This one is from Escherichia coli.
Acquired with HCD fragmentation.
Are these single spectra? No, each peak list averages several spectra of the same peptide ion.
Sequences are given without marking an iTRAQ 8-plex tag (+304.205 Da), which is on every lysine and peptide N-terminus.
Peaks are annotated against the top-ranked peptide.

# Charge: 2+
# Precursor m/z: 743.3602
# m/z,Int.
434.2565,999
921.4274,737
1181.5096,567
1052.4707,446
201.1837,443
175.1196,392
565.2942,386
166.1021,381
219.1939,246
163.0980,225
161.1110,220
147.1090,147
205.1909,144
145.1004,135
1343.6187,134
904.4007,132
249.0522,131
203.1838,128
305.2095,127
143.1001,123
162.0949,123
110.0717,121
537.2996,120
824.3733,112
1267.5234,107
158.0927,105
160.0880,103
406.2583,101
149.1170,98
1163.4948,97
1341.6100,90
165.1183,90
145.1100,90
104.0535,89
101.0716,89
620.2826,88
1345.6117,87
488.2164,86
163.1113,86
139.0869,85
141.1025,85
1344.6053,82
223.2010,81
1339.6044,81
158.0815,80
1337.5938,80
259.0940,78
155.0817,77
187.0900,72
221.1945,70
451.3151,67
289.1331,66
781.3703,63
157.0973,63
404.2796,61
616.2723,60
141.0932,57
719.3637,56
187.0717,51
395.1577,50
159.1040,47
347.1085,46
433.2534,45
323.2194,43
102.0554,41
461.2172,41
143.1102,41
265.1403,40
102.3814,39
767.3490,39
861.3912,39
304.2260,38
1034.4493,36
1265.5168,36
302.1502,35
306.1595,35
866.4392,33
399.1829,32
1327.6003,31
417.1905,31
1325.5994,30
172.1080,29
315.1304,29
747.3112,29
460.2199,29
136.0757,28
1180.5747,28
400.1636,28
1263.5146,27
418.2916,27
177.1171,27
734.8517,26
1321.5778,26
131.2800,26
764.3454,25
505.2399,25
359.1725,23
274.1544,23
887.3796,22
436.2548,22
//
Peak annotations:
101.0716  Imm-Q
102.0554  Imm-E
104.0535  Imm-M
158.0927  y1-NH3
175.1196  y1
289.1331  y2-NH3
302.1502  PGF internal
305.2095  tag ion
306.1595  y2
315.1304  GEQ internal
359.1725  PGFG internal
406.2583  a1
417.1905  y3-NH3
434.2565  b1
461.2172  y8^2
488.2164  PGFGE internal
537.2996  a2
565.2942  b2
616.2723  PGFGEQ internal
620.2826  y5
719.3637  b4
734.8517  precursor-NH3^2
767.3490  y6
824.3733  y7
866.4392  b5
904.4007  y8-NH3
921.4274  y8
1034.4493  y9-H2O
1180.5747  b8
Ranking:
- EMPGFGEQMR (0.99)
Formula: C56[13C]7H100N17[15N]O19S2
Calculated mass: 1484.7059 Da
Matched intensity: 38%
Bond coverage: 7 of 9
From protein: Molybdopterin adenylyltransferase (mog, P0AF03)
Position in protein: 95-104
Organism: Escherichia coli
Order not shown by the fragments: G6-Q8